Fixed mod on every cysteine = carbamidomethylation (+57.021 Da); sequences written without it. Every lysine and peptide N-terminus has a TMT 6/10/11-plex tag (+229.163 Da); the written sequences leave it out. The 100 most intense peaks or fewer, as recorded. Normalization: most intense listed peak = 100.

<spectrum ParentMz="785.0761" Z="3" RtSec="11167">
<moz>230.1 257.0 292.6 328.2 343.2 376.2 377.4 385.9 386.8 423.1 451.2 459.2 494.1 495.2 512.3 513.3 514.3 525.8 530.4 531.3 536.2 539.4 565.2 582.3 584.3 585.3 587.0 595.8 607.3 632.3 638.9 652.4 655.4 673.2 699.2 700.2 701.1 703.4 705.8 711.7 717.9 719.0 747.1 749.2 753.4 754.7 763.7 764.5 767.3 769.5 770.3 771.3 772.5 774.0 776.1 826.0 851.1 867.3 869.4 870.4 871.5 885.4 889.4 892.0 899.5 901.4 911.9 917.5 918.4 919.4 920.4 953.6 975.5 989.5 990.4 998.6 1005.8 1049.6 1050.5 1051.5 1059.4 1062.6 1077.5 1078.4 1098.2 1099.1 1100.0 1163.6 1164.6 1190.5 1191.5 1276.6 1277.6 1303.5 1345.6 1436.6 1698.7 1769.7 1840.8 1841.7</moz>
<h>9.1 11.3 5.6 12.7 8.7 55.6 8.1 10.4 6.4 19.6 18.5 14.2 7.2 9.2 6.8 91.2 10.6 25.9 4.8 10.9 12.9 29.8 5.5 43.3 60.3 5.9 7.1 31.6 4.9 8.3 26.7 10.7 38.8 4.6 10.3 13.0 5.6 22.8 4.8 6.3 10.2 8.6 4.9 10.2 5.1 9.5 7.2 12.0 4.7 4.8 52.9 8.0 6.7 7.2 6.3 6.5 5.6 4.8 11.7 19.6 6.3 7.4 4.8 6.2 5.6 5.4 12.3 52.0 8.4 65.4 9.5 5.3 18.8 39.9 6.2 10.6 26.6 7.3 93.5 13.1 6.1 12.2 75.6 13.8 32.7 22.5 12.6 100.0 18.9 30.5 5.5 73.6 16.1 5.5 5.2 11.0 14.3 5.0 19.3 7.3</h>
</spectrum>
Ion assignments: [(292.6, "y(3)^2"), (328.2, "y(4)^2"), (343.2, "b(1)"), (376.2, "y(1)"), (377.4, "y(1) M+1"), (385.9, "y(5)^2"), (459.2, "y(6)^2"), (495.2, "y(2)-H2O"), (513.3, "y(2)"), (514.3, "y(2) M+1"), (525.8, "b(8)^2"), (531.3, "b(3)"), (539.4, "y(7)^2"), (582.3, "b(9)^2"), (584.3, "y(3)"), (585.3, "y(3) M+1"), (595.8, "y(8)^2"), (632.3, "b(4)"), (638.9, "b(10)^2"), (652.4, "y(9)^2"), (655.4, "y(4)"), (703.4, "b(5)"), (717.9, "y(10)^2"), (753.4, "y(5)-NH3"), (770.3, "y(5)"), (771.3, "y(5) M+1"), (826.0, "y(12)^2"), (885.4, "b(14)^2"), (899.5, "y(6)-H2O"), (901.4, "b(7)-H2O"), (911.9, "y(14)^2 or b(15)-H2O^2"), (917.5, "y(6)"), (918.4, "y(6) M+1"), (919.4, "b(7)"), (920.4, "b(7) M+1"), (989.5, "b(16)^2"), (1005.8, "y(16)^2"), (1050.5, "b(8)"), (1051.5, "b(8) M+1"), (1059.4, "y(7)-H2O"), (1077.5, "y(7)"), (1078.4, "y(7) M+1"), (1163.6, "b(9)"), (1164.6, "b(9) M+1"), (1190.5, "y(8)"), (1191.5, "y(8) M+1"), (1276.6, "b(10)"), (1277.6, "b(10) M+1"), (1436.6, "b(11)"), (1698.7, "b(13)"), (1769.7, "b(14)"), (1840.8, "b(15)"), (1841.7, "b(15) M+1")]
Candidate sequences:
1. LGMTASEMIICFDAAHK, probability 0.99
Mods: only the fixed ones
Elemental formula: C97[13C]8H171N23[15N]2O29S3
Precursor mass error: +0.8 ppm
Bonds covered: 14 of 16
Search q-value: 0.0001
Protein: Kelch repeat and BTB domain-containing protein 8 (KBTBD8, Q8NFY9)
Location: 280-296
Species: Homo sapiens
Neutral mass: 2352.206 Da
Residues whose order the peaks leave open: G2-M3, S6-E7

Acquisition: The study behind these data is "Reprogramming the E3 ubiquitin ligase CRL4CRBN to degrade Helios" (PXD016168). The material is from Homo sapiens. Recorded for this sample: run type: fraction series; strain: Jurkat; material: cells; health: T-cell acute lymphoblastic leukemia cell line; time: 4 hours; tmt channels: vehicle (DMSO) x3, ALV1 1 µM, ALV2 1 µM; fraction: 6. Proteins were cut into peptides with trypsin. Instrument: Orbitrap Fusion Lumos; fragmentation: CID. Low-resolution MS/MS; allow 0.5 m/z on fragment masses.